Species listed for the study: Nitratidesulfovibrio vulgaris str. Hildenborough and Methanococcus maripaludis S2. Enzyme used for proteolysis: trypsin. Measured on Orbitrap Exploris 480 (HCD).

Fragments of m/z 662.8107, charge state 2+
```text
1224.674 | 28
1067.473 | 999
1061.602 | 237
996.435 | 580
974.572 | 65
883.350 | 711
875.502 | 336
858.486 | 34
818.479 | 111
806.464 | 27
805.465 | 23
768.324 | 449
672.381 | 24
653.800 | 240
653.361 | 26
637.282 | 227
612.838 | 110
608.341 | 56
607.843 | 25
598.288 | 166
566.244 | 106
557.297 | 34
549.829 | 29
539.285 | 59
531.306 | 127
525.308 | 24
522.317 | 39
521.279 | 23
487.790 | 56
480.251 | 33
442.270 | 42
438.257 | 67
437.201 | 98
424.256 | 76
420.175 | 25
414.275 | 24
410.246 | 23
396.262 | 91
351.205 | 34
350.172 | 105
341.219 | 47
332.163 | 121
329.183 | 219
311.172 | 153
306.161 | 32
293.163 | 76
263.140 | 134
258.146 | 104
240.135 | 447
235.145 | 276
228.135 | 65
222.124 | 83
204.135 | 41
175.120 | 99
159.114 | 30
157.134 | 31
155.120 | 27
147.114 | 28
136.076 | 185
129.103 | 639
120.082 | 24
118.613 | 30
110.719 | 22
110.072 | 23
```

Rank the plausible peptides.
#1 EKALDMAEMMR | almost certain

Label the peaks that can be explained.
175.120 = y(1), 240.135 = b(2)-H2O, 258.146 = b(2), 306.161 = y(2), 311.172 = b(3)-H2O, 329.183 = b(3), 414.275 = a(4), 420.175 = y(3)-NH3, 424.256 = b(4)-H2O, 437.201 = y(3), 442.270 = b(4), 539.285 = b(5)-H2O, 557.297 = b(5), 566.244 = y(4), 598.288 = y(10)(2+), 637.282 = y(5), 653.800 = precursor-H2O(2+), 768.324 = y(6), 883.350 = y(7), 996.435 = y(8), 1067.473 = y(9)
Further peaks fit a co-eluting peptide: VYSVGPLKEFGK, charge 2, m/z 662.37; its peaks: 147.114 = y(1), 204.135 = y(2), 263.140 = b(2), 350.172 = b(3), 351.205 = y(3), 608.341 = y(5), 818.479 = y(7), 875.502 = y(8), 974.572 = y(9), 1061.602 = y(10), 1224.674 = y(11)